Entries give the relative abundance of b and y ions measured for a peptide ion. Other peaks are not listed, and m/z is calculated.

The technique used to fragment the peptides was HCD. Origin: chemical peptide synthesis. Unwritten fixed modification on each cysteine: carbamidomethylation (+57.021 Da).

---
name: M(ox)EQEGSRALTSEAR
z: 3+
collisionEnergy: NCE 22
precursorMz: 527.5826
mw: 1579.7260
peaks:
  246.156: 18  # y2
  277.085: 23  # b2
  405.144: 9  # b3
  453.193: 18  # b8^2+
  462.231: 14  # y4
  509.735: 27  # b9^2+
  524.281: 55  # y10^2+
  534.186: 9  # b4
  560.259: 9  # b10^2+
  563.278: 36  # y5
  588.802: 55  # y11^2+
  652.831: 100  # y12^2+
  668.296: 5  # b12^2+
  717.353: 18  # y13^2+

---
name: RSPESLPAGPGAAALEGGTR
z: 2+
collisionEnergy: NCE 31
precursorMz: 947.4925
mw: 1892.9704
peaks:
  390.210: 100  # y4
  470.236: 33  # b4
  670.352: 33  # b6
  1224.633: 67  # y14

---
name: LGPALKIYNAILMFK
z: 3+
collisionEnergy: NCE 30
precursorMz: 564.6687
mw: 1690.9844
peaks:
  147.113: 27  # y1
  171.113: 29  # b2
  268.166: 4  # b3
  294.181: 55  # y2
  326.199: 4  # y5^2+
  339.203: 18  # b4
  425.222: 31  # y3
  452.287: 16  # b5
  521.308: 9  # b10^2+
  538.306: 76  # y4
  577.850: 4  # b11^2+
  580.382: 13  # b6
  620.860: 20  # y10^2+
  651.390: 42  # y5
  677.402: 38  # y11^2+
  693.466: 4  # b7
  712.920: 42  # y12^2+
  722.427: 33  # y6
  761.447: 58  # y13^2+
  773.447: 2  # b14^2+
  789.957: 100  # y14^2+
  836.470: 31  # y7
  856.529: 2  # b8
  999.533: 40  # y8
  1041.609: 15  # b10
  1112.617: 36  # y9
  1154.693: 4  # b11
  1240.712: 13  # y10

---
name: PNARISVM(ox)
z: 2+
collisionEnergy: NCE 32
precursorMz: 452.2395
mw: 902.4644
peaks:
  166.053: 100  # y1
  212.103: 13  # b2
  265.122: 10  # y2
  276.666: 2  # b5^2+
  283.140: 3  # b3
  311.173: 6  # y5^2+
  320.182: 16  # b6^2+
  352.154: 1  # y3
  369.716: 5  # b7^2+
  439.241: 10  # b4
  621.339: 12  # y5
  639.357: 35  # b6
  692.376: 26  # y6
  738.426: 42  # b7
  806.419: 83  # y7

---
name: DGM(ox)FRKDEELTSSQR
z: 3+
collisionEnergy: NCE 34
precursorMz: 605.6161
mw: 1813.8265
peaks:
  173.056: 5  # b2
  175.119: 15  # y1
  289.648: 2  # y5^2+
  303.178: 2  # y2
  320.091: 6  # b3
  376.181: 2  # b6^2+
  390.210: 13  # y3
  433.695: 9  # b7^2+
  477.242: 45  # y4
  498.216: 5  # b8^2+
  562.737: 10  # b9^2+
  578.289: 100  # y5
  596.794: 5  # y10^2+
  619.280: 5  # b10^2+
  623.261: 2  # b5
  674.844: 4  # y11^2+
  691.373: 26  # y6
  748.379: 9  # y12^2+
  751.356: 1  # b6
  820.416: 9  # y7
  821.896: 1  # y13^2+
  866.383: 2  # b7
  949.458: 4  # y8
  1064.485: 1  # y9
  1124.468: 2  # b9